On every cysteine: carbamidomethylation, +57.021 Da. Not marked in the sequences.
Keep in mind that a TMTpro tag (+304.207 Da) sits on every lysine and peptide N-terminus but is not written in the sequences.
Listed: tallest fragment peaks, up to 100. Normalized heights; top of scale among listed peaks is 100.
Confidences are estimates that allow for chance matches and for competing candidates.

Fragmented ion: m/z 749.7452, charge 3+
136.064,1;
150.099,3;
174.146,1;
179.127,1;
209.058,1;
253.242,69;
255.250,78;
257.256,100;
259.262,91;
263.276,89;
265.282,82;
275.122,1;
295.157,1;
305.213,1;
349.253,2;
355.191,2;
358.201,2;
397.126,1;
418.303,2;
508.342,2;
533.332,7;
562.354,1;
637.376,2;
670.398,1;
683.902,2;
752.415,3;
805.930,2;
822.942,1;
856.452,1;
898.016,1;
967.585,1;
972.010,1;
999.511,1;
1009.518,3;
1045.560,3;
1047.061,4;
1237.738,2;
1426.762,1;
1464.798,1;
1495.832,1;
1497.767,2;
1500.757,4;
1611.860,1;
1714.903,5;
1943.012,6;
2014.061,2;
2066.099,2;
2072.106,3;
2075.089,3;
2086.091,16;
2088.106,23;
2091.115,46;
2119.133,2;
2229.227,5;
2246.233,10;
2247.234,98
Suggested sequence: IDASKNEEDEGK, probability 0.90
Modifications: only the fixed ones; Theoretical neutral mass: 2246.2212 Da; Precursor error: -3.3 ppm; Matched intensity: 16%; Bond coverage: 8 of 11; Measured neutral mass: 2246.214 Da; Order not fixed by the main ion series: A3-K5, G11-K12
Fragment ions:
- intact tag, 305.21
- b1, 418.30
- y2, 508.34
- b2, 533.33
- b5(2+), 562.35
- y3, 637.38
- b7(2+), 683.90
- y4, 752.42
- b9(2+), 805.93
- b6, 1237.74
- b8, 1495.83
- y10, 1714.90
- parent, 2247.23

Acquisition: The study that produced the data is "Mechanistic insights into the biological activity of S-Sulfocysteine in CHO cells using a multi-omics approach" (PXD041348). Species of origin: Cricetulus griseus. Conditions of this sample: run type: fraction series; strain: CHO-K1 GS; material: cells; extract: tryptic peptides, high pH reversed-phase fraction; fraction: fraction 2. Peptides were generated by digestion with trypsin. Mass spectrometer used: timsTOF Pro.